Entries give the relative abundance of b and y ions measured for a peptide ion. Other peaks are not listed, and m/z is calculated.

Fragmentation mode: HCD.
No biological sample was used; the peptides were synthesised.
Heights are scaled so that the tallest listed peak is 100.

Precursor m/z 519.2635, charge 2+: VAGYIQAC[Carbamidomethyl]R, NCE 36
- Masse 171.1128 Int. 34 "b2"
- Masse 175.1190 Int. 13 "y1"
- Masse 228.1343 Int. 26 "b3"
- Masse 324.1683 Int. 2 "y5++"
- Masse 335.1496 Int. 7 "y2"
- Masse 391.1976 Int. 3 "b4"
- Masse 405.7000 Int. 1 "y6++"
- Masse 406.1867 Int. 23 "y3"
- Masse 534.2453 Int. 61 "y4"
- Masse 647.3293 Int. 68 "y5"
- Masse 810.3927 Int. 13 "y6"
- Masse 867.4141 Int. 100 "y7"
- Masse 938.4512 Int. 50 "y8"

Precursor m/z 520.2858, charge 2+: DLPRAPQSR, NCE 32
- Masse 175.1190 Int. 6 "y1"
- Masse 229.1183 Int. 2 "b2"
- Masse 262.1510 Int. 1 "y2"
- Masse 326.1711 Int. 1 "b3"
- Masse 357.7039 Int. 1 "y6++"
- Masse 389.7140 Int. 1 "b7++"
- Masse 390.2096 Int. 1 "y3"
- Masse 406.2303 Int. 15 "y7++"
- Masse 462.7723 Int. 100 "y8++"
- Masse 482.2722 Int. 2 "b4"
- Masse 487.2623 Int. 4 "y4"
- Masse 553.3093 Int. 1 "b5"
- Masse 558.2994 Int. 7 "y5"
- Masse 650.3621 Int. 1 "b6"
- Masse 714.4006 Int. 1 "y6"
- Masse 778.4206 Int. 2 "b7"
- Masse 811.4533 Int. 1 "y7"
- Masse 865.4526 Int. 2 "b8"

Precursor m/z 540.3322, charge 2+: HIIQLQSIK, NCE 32
- Masse 147.1128 Int. 23 "y1"
- Masse 246.6501 Int. 3 "b4++"
- Masse 251.1503 Int. 92 "b2"
- Masse 260.1969 Int. 9 "y2"
- Masse 303.1921 Int. 5 "b5++"
- Masse 347.2289 Int. 23 "y3"
- Masse 364.2343 Int. 14 "b3"
- Masse 367.2214 Int. 5 "b6++"
- Masse 410.7374 Int. 8 "b7++"
- Masse 415.2607 Int. 1 "y7++"
- Masse 471.8028 Int. 1 "y8++"
- Masse 475.2875 Int. 12 "y4"
- Masse 492.2929 Int. 18 "b4"
- Masse 588.3715 Int. 16 "y5"
- Masse 605.3770 Int. 14 "b5"
- Masse 716.4301 Int. 17 "y6"
- Masse 733.4355 Int. 8 "b6"
- Masse 820.4676 Int. 11 "b7"
- Masse 829.5142 Int. 100 "y7"
- Masse 933.5516 Int. 2 "b8"
- Masse 942.5983 Int. 28 "y8"

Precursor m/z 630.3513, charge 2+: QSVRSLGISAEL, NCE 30
- Masse 132.1019 Int. 39 "y1"
- Masse 216.0979 Int. 7 "b2"
- Masse 261.1445 Int. 28 "y2"
- Masse 315.1663 Int. 5 "b3"
- Masse 332.1816 Int. 12 "y3"
- Masse 364.7061 Int. 8 "b7++"
- Masse 419.2137 Int. 13 "y4"
- Masse 421.2481 Int. 17 "b8++"
- Masse 464.7642 Int. 37 "b9++"
- Masse 471.2674 Int. 6 "b4"
- Masse 500.2827 Int. 11 "b10++"
- Masse 558.2994 Int. 4 "b5"
- Masse 564.8040 Int. 10 "b11++"
- Masse 671.3835 Int. 20 "b6"
- Masse 728.4050 Int. 33 "b7"
- Masse 841.4890 Int. 100 "b8"
- Masse 928.5211 Int. 47 "b9"
- Masse 945.5364 Int. 9 "y9"
- Masse 999.5582 Int. 90 "b10"
- Masse 1044.6047 Int. 7 "y10"
- Masse 1128.6007 Int. 35 "b11"

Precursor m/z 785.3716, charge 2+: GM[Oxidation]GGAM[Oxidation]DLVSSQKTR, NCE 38
- Masse 175.1190 Int. 20 "y1"
- Masse 205.0641 Int. 11 "b2"
- Masse 262.0856 Int. 7 "b3"
- Masse 276.1666 Int. 18 "y2"
- Masse 404.2616 Int. 10 "y3"
- Masse 532.3202 Int. 7 "y4"
- Masse 619.3522 Int. 25 "y5"
- Masse 706.3842 Int. 100 "y6"
- Masse 805.4526 Int. 74 "y7"
- Masse 918.5367 Int. 40 "y8"
- Masse 1033.5636 Int. 44 "y9"
- Masse 1180.5990 Int. 7 "y10"

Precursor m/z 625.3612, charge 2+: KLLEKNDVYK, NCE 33
- Masse 147.1128 Int. 45 "y1"
- Masse 242.1863 Int. 19 "b2"
- Masse 310.1761 Int. 38 "y2"
- Masse 504.7717 Int. 25 "y8++"
- Masse 766.4094 Int. 29 "y6"
- Masse 895.4520 Int. 24 "y7"
- Masse 940.5462 Int. 24 "b8"
- Masse 1008.5360 Int. 100 "y8"
- Masse 1121.6201 Int. 23 "y9"

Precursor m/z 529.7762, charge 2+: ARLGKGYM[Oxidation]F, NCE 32
- Masse 166.0863 Int. 35 "y1"
- Masse 228.1455 Int. 24 "b2"
- Masse 292.1874 Int. 3 "b6++"
- Masse 313.1216 Int. 57 "y2"
- Masse 341.2296 Int. 7 "b3"
- Masse 373.7190 Int. 24 "b7++"
- Masse 398.2510 Int. 11 "b4"
- Masse 447.2367 Int. 26 "b8++"
- Masse 476.1850 Int. 6 "y3"
- Masse 526.3460 Int. 66 "b5"
- Masse 583.3674 Int. 45 "b6"
- Masse 746.4308 Int. 100 "b7"
- Masse 831.4069 Int. 14 "y7"
- Masse 893.4662 Int. 8 "b8"

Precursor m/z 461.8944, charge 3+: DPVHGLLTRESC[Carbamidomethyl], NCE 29
- Masse 179.0485 Int. 38 "y1"
- Masse 213.0870 Int. 6 "b2"
- Masse 225.1108 Int. 1 "b4++"
- Masse 253.6215 Int. 2 "b5++"
- Masse 266.0805 Int. 8 "y2"
- Masse 310.1635 Int. 9 "b6++"
- Masse 312.1554 Int. 2 "b3"
- Masse 326.6396 Int. 3 "y5++"
- Masse 366.7056 Int. 9 "b7++"
- Masse 383.1816 Int. 8 "y6++"
- Masse 395.1231 Int. 1 "y3"
- Masse 417.2294 Int. 2 "b8++"
- Masse 449.2143 Int. 7 "b4"
- Masse 495.2800 Int. 5 "b9++"
- Masse 506.2358 Int. 15 "b5"
- Masse 536.7639 Int. 21 "y9++"
- Masse 551.2242 Int. 20 "y4"
- Masse 559.8013 Int. 9 "b10++"
- Masse 586.2980 Int. 16 "y10++"
- Masse 603.3173 Int. 20 "b11++"
- Masse 619.3198 Int. 40 "b6"
- Masse 634.8244 Int. 10 "y11++"
- Masse 652.2719 Int. 100 "y5"
- Masse 732.4039 Int. 6 "b7"
- Masse 765.3560 Int. 32 "y6"
- Masse 878.4400 Int. 2 "y7"
- Masse 935.4615 Int. 11 "y8"